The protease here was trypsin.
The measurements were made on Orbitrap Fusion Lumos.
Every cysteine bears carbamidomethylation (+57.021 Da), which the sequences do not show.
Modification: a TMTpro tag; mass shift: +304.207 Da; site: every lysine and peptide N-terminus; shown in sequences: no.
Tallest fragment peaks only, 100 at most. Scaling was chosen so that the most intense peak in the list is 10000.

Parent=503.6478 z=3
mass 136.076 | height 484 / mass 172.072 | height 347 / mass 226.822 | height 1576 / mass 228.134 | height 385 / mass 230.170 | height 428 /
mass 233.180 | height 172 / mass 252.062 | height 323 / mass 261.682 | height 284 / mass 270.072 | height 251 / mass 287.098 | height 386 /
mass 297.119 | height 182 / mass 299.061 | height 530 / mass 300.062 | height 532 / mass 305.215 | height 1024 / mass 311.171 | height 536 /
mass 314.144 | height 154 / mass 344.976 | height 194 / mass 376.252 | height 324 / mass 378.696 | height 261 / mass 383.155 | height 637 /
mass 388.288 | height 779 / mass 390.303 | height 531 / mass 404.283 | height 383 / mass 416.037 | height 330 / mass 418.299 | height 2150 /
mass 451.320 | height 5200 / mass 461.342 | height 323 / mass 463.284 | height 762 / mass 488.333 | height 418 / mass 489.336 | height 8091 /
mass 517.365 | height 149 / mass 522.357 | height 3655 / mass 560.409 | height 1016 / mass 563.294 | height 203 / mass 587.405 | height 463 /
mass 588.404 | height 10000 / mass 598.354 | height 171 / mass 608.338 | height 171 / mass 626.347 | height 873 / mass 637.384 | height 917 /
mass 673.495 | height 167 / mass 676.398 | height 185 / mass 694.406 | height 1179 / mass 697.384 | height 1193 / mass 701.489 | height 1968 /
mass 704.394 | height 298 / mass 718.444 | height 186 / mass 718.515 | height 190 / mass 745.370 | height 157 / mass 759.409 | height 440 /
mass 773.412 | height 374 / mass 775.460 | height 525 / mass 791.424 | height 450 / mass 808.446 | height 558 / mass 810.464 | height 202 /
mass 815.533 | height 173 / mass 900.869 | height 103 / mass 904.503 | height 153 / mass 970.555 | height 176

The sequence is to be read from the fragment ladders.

For precursor m/z 503.6478 and charge 3+: neutral mass 1507.922 Da.

For the y series, read from the C-terminus and start from water plus a proton (19.018):
y1 451.320: +432.302 = K(+304.21)
y2 522.357: +71.037 = A
y3 637.384: +115.027 = D
y4 694.406: +57.022 = G
y5 808.446: +114.040 = N
Between the last y ion and the whole peptide (MH+): 700.48 = a gap that this step does not resolve

Take a proton (1.007) as the start and read the b series from the N-terminus:
b1 418.299: +417.292 = L/I with the terminal +304.21
b2 489.336: +71.037 = A
b3 588.404: +99.068 = V
b4 701.489: +113.085 = L/I
b5 815.533: +114.044 = N

Assigned peptide LAVLNGDAK, theoretical mass 1507.922 Da. These steps cannot tell L from I.

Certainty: 99%
Ions assigned: internal NG at 172.072; internal LN at 228.134; y2++ at 261.682; internal NGD at 287.098; tag ion at 305.215; a1+ at 390.303; b1+ at 418.299; y1+ at 451.320; a2+ at 461.342; b2+ at 489.336; y2+ at 522.357; a3+ at 560.409; b3+ at 588.404; y3+ at 637.384; a4+ at 673.495; y4-H2O+ at 676.398; y4+ at 694.406; b4+ at 701.489; y5-NH3+ at 791.424; y5+ at 808.446; b5+ at 815.533; y6-NH3+ at 904.503; b7-NH3+ at 970.555